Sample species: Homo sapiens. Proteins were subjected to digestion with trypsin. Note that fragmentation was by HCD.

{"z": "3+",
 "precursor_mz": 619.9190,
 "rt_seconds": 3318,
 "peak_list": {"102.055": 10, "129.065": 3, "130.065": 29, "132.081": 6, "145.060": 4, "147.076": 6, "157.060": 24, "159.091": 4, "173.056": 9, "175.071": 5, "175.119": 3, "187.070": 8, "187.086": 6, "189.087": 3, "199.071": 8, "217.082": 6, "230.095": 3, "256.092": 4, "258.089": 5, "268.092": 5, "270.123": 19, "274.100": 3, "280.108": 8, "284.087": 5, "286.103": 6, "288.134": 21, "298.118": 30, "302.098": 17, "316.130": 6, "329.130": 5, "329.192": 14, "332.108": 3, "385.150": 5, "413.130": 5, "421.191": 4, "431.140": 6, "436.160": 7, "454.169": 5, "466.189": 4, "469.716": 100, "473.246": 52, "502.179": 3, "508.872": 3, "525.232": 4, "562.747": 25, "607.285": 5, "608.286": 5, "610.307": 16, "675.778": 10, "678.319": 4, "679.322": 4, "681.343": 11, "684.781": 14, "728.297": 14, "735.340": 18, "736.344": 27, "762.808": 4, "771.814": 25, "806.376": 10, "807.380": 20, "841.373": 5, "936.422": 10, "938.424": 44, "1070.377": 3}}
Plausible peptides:
- EWSSEDGEPC(+57.02)AHPNSR (confidence 99%)
Elemental formula: C75H108N24O30S; Theoretical neutral mass: 1856.7384 Da; Bonds covered: 10 of 15; Protein match: Phosphoenolpyruvate carboxykinase, cytosolic [GTP] (PCK1, P35558); Protein positions: 390-405; Order not shown by the fragments: E1-W2, E5-D6, G7-E8, P13-S15
Annotation:
* 102.055 = a_1
* 147.076 = SS-CO internal
* 157.060 = SS-H2O internal
* 159.091 = imm(W)
* 175.071 = SS internal
* 175.119 = y_1
* 187.070 = GE internal
* 189.087 = SE-CO internal
* 199.071 = SE-H2O internal
* 217.082 = SE internal
* 230.095 = PC(+57.02)-CO internal
* 258.089 = PC(+57.02) internal
* 288.134 = a_2
* 298.118 = b_2-H2O
* 316.130 = b_2
* 329.130 = PC(+57.02)A internal
* 332.108 = SED internal
* 385.150 = b_3-H2O
* 421.191 = y_7(2+)
* 466.189 = PC(+57.02)AH internal
* 469.716 = y_8(2+)
* 473.246 = y_4
* 525.232 = y_9-H2O(2+)
* 562.747 = y_10(2+)
* 610.307 = y_5
* 675.778 = y_12-H2O(2+)
* 681.343 = y_6
* 684.781 = y_12(2+)
* 728.297 = y_13(2+)
* 762.808 = y_14-H2O(2+)
* 771.814 = y_14(2+)
* 841.373 = y_7
* 938.424 = y_8
Likely interfering peptide: DGEEAGAYDGPR [z=2] - b_2 173.056, b_3 302.098, y_3 329.192, b_4 431.140, b_5 502.179, y_5 607.285, y_6 678.319, y_7 735.340, y_8 806.376